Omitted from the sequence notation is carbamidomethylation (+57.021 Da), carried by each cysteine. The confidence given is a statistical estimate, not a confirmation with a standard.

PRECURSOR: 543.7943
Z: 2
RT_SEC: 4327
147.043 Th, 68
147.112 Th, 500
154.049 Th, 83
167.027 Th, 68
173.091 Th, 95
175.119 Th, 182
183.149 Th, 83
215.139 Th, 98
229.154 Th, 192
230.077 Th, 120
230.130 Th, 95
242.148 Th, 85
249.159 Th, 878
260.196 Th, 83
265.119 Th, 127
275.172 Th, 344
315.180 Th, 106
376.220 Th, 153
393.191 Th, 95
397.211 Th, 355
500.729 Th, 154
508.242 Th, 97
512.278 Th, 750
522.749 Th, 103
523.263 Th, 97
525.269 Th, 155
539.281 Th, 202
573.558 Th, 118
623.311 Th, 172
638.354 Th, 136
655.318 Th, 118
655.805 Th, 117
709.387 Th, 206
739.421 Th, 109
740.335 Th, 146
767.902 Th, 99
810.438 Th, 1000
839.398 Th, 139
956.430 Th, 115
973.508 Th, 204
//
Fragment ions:
y1: 147.112
y3: 397.211
y4: 525.269
y5: 638.354
y6: 709.387
y7: 810.438
y8: 973.508
y4-NH3: 508.242
a2: 249.159
int. TA: 173.091
int. YT: 265.119
Interpretation: IYTALQSYK (99%)
PTMs: none; Chemical formula: C51H79N11O15; Calculated monoisotopic mass: 1085.5757 Da; Matched intensity: 47%; Backbone bonds with an ion: 7 of 8; Protein's organism: Bdellovibrio bacteriovorus; Observed mass: 1085.574 Da

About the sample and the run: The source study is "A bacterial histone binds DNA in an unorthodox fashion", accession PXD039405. Conditions of this sample: organism: Bdellovibrio bacteriovorus; material: cells; extract: whole cell extract; method: Q Exactive, HCD, 120 min gradient. The protease used was trypsin. Which fragmentation method? HCD.